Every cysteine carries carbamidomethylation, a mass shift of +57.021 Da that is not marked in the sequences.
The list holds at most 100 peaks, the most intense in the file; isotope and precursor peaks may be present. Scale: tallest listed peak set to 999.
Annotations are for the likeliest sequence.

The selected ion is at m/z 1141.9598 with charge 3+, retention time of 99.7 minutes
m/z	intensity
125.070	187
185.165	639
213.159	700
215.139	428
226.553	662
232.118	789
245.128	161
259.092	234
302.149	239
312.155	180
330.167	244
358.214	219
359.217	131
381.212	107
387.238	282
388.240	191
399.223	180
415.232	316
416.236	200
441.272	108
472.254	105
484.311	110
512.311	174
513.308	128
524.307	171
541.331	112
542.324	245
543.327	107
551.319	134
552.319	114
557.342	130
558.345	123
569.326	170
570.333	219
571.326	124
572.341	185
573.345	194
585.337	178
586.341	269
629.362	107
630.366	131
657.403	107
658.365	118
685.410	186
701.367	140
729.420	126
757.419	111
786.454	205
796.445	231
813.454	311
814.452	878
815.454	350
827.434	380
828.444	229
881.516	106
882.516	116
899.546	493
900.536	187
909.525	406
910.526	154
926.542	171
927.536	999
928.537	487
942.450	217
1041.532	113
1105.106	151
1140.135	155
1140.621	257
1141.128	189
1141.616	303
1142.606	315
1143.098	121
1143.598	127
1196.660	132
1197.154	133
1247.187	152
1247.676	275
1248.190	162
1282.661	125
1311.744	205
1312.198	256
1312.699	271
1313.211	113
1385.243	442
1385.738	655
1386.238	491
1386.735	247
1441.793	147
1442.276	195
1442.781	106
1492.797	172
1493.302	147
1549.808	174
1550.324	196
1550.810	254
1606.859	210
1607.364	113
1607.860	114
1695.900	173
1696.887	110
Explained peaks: 827.434 -> y7, 942.450 -> y8, 1041.532 -> y9, 1282.661 -> y11, 1695.900 -> y15, 1140.135 -> y21++, 1196.660 -> y22++, 1247.187 -> y23++, 1385.243 -> y25++, 1441.793 -> y26++, 1549.808 -> y28++, 213.159 -> b2, 441.272 -> b4, 542.324 -> b5, 1492.797 -> y13-NH3, 524.307 -> b5-H2O, 185.165 -> a2, 312.155 -> internal-IDT-H2O, 330.167 -> internal-IDT, 543.327 -> b5 iso1, 828.444 -> y7 iso1, 1197.154 -> y22++ iso1, 1385.738 -> y25++ iso1, 1386.238 -> y25++ iso2, 1386.735 -> y25++ iso3
Interpretation: LVIDTLFETIAAALEKGEKVQLVDFGTFEVK
Confidence in the match: 0.99
PTMs: none | Calculated monoisotopic mass: 3422.8589 Da | Matched intensity: 28% | Bonds covered: 13 of 30 | Species: Fervidobacterium pennivorans | Order not fixed by the main ion series: L1-V2, F7-E8, A11-K16, G17-V20, Q21-L22, F25-K31

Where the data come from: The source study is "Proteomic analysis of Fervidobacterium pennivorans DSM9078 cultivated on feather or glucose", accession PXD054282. Sample organism: Fervidobacterium pennivorans DSM 9078. Sample conditions: strain: DSM 9078; genome: CP003260. Enzyme: trypsin. Instrument of acquisition: Orbitrap Exploris 480.